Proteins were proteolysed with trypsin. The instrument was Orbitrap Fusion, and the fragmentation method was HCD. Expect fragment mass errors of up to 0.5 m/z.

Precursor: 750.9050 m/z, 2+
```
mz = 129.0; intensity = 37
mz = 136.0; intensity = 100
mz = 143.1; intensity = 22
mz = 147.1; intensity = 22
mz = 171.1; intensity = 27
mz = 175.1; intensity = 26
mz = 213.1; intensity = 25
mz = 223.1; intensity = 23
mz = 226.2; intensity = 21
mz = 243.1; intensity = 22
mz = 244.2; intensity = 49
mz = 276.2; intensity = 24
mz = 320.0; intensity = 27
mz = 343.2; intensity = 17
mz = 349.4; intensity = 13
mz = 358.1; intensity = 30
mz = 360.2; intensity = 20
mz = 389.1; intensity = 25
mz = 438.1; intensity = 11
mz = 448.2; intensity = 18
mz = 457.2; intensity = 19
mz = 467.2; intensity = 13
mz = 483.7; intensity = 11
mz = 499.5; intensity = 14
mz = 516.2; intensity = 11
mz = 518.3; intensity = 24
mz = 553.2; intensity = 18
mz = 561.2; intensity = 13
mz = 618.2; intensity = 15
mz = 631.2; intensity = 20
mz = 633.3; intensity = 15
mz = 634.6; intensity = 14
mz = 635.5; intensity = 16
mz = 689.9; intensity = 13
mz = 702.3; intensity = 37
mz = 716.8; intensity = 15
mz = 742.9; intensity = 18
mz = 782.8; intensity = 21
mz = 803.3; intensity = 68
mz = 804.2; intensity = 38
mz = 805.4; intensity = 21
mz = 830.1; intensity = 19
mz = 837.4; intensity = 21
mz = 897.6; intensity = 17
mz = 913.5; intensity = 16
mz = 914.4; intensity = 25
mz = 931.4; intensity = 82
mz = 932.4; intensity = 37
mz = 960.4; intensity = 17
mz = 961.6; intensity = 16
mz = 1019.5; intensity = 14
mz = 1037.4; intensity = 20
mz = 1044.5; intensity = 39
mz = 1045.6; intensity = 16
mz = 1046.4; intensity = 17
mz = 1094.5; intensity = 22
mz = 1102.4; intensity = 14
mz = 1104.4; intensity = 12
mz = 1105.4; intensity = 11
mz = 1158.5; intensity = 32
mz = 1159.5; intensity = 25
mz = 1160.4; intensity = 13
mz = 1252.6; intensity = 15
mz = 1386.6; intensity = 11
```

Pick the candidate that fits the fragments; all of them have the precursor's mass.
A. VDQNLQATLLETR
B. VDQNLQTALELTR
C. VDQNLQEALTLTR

Answer: B
b and y ions with a match: 10 for A, 12 for B and 9 for C.

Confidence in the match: 99%
Explained peaks:
y1 175.1
y2 276.2
b3 343.2
y3 389.1
b4 or y8-H2O++ 457.2
b5-NH3 553.2
y5 631.2
y6 702.3
y7 803.3
y7 13C 804.2
y8-NH3 914.4
y8 931.4
y8 13C 932.4
y9 1044.5
y9 13C 1045.6
b10-H2O 1094.5
y10 1158.5
y10 13C 1159.5